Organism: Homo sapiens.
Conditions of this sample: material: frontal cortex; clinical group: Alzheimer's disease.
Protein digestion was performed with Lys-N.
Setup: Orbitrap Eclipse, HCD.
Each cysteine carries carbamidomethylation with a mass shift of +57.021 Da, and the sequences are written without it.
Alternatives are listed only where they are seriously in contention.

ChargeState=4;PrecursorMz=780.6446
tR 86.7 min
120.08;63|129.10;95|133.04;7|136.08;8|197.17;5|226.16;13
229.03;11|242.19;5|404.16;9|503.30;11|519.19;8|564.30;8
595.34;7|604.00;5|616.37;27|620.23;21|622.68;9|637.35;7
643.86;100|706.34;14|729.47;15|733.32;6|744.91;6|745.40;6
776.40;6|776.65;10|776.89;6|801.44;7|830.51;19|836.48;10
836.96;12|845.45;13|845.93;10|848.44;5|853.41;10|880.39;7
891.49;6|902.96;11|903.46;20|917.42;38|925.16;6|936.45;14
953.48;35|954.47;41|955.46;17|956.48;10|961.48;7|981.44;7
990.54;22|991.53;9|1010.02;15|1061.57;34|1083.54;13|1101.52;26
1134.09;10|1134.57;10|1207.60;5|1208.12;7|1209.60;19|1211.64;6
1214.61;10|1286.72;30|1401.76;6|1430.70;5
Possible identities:
* KIGDEYFTFITDCKDPKACTILLRGAS | 0.99
Molecular formula: C138H219N35O43S2 | Explained intensity: 65% | Cleavages seen: 17 of 26 | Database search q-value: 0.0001 | Protein's organism: Homo sapiens | Precursor neutral mass: 3118.549 Da | Order taken from the database: K1-I2, G3-Y6, C13-K14, L23-S27
Ion assignments:
120.08,immonium F
133.04,immonium C(cam)
136.08,immonium Y
226.16,int(PK)
242.19,b2
404.16,int(DCK)
503.30,y5
519.19,int(DCKD)
595.34,y11(2+)
616.37,y6
643.86,y12(2+)
706.34,b6
729.47,y7
830.51,y8
845.45,y15(2+)
853.41,b7
902.96,y16(2+)
903.46,y16(2+) 13C
917.42,b15(2+)
936.45,b8-H2O
953.48,y17(2+)
954.47,b8
990.54,y9
1010.02,y18(2+)
1061.57,y10
1083.54,y19(2+)
1101.52,b9
1134.09,y20(2+)
1207.60,y21(2+)
1214.61,b10
1286.72,y12
1401.76,y13
1430.70,b12